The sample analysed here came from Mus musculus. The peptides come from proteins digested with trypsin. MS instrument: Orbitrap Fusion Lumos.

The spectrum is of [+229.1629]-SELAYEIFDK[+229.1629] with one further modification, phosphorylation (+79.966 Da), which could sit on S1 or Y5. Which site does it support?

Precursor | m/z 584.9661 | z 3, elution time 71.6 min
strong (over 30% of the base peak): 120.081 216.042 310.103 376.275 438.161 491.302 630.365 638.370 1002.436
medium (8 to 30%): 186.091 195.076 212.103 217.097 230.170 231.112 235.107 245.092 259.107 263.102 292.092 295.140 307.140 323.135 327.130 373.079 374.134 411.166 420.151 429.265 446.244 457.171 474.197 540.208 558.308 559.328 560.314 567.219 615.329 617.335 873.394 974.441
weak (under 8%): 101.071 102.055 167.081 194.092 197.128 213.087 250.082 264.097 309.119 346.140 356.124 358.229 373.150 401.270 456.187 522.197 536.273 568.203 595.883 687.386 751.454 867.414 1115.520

Localization to Y5 is in line with b2+ at 446.244, b3+ at 559.328 and b4+ at 630.365; localization to S1 is not. The modification resides on Y5; written in full, [+229.1629]-SELAY[+79.9663]EIFDK[+229.1629].

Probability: 0.99
Peak identities: 102.06 = Imm-E | 120.08 = Imm-F | 216.04 = Imm-Y(ph) | 230.17 = intact tag | 376.28 = y1+ | 446.24 = b2+ | 491.30 = y2+ | 559.33 = b3+ | 630.37 = b4+ | 638.37 = y3+ | 751.45 = y4+ | 873.39 = b5+ | 974.44 = a6+ | 1002.44 = b6+ | 1115.52 = b7+